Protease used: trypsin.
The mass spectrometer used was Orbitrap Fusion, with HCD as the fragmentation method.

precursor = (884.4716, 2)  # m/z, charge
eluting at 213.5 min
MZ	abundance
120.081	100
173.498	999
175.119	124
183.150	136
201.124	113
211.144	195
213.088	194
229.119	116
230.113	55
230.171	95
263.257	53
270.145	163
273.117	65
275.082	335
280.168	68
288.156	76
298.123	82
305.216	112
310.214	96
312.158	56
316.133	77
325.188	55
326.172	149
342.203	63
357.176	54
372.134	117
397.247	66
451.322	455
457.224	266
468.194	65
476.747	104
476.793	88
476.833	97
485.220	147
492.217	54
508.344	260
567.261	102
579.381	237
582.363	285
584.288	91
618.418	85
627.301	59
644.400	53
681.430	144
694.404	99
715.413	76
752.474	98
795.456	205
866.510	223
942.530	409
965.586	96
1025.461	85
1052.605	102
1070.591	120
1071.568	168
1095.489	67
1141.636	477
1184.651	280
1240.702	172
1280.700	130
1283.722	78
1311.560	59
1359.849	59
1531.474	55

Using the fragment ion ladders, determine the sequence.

The precursor at m/z 884.4716, charge 2+, has a neutral mass of 1766.929 Da.

y ladder, read from the C-terminal end, beginning with water plus a proton (19.018):
y1 451.322: +432.304 = K(+304.21)
y2 508.344: +57.022 = G
y3 579.381: +71.037 = A
y4 694.404: +115.023 = D
y5 795.456: +101.052 = T
y6 942.530: +147.074 = F
y7 1071.568: +129.038 = E
y8 1184.651: +113.083 = L/I
y9 1283.722: +99.071 = V
Between the last y ion and the whole peptide (MH+): 484.21 = a gap (residues unknown)

b series (read from the N-terminus; start 1.007, a proton):
b2 275.082: +274.075 = a mass that would fit C(+57.02) + N
b3 372.134: +97.052 = P
b4 485.220: +113.086 = L/I
b5 584.288: +99.068 = V

Together the steps give (274.075 Da)PLVLEFTDAGK(+304.21), with each open stretch written as its mass. I and L are not distinguished.

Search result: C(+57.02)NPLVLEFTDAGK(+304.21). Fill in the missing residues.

274.075 Da is C(+57.02)N, whose residues add up to 274.074.
Calculated mass 1766.920 Da; observed 1766.929 Da.

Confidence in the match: near certain, 99%
Marked peaks:
| m/z | ion |
|---|---|
| 120.081 | imm F |
| 275.082 | b2 |
| 305.216 | intact tag |
| 310.214 | internal PLV |
| 325.188 | internal NPL |
| 342.203 | internal VLE |
| 372.134 | b3 |
| 451.322 | y1 |
| 457.224 | a4 |
| 468.194 | b4-NH3 |
| 485.220 | b4 |
| 508.344 | y2 |
| 567.261 | b5-NH3 |
| 579.381 | y3 |
| 584.288 | b5 |
| 694.404 | y4 |
| 795.456 | y5 |
| 942.530 | y6 |
| 1071.568 | y7 |
| 1184.651 | y8 |
| 1283.722 | y9 |